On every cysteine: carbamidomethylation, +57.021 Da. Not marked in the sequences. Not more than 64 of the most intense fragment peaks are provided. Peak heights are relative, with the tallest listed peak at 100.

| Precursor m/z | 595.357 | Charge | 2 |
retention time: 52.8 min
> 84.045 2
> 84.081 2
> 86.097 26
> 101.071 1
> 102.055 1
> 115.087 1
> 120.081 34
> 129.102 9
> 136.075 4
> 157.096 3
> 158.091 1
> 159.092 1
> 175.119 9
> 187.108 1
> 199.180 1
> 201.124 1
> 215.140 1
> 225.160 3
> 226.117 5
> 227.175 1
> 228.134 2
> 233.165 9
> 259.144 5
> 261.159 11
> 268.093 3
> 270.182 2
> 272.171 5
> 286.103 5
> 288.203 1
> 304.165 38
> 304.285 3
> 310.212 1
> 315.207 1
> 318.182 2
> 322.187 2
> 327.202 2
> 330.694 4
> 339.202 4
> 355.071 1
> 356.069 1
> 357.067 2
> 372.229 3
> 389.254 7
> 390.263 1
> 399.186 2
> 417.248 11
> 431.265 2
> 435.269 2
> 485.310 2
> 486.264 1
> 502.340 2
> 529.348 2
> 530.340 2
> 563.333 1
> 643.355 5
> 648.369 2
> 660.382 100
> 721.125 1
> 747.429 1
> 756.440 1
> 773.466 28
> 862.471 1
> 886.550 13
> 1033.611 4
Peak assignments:
ion	m/z
immonium Q-NH3	84.05
immonium L/I	86.10
immonium Q	101.07
immonium F	120.08
a_2	129.10
b_2	157.10
y_1-NH3	158.09
y_1	175.12
int(LI-CO)	199.18
int(PQ)	226.12
int(LI)	227.18
int(FL-CO)	233.17
int(FL)	261.16
b_3	304.17
y_2	322.19
y_5^2	330.69
int(IPQ)	339.20
a_4	389.25
b_4	417.25
y_3	435.27
y_4	563.33
y_5-NH3	643.36
y_5	660.38
y_6-NH3	756.44
y_6	773.47
y_7	886.55
y_8	1033.61
Shortlist:
#1 GVFLIPQLFR 0.99
Modified residues: none
Explained intensity: 82%
Bond coverage: 8 of 9
Protein: HECT-type E3 ubiquitin transferase (TGGT1_295710, S7UJ61)
Protein positions: 3001-3010
Residues whose order the peaks leave open: G1-V2

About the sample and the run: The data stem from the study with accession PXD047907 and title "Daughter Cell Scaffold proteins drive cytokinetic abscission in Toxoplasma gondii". The specimen is from Toxoplasma gondii GT1. Recorded for this sample: material: tachyzoites. Proteins were digested with trypsin. MS instrument: Q Exactive.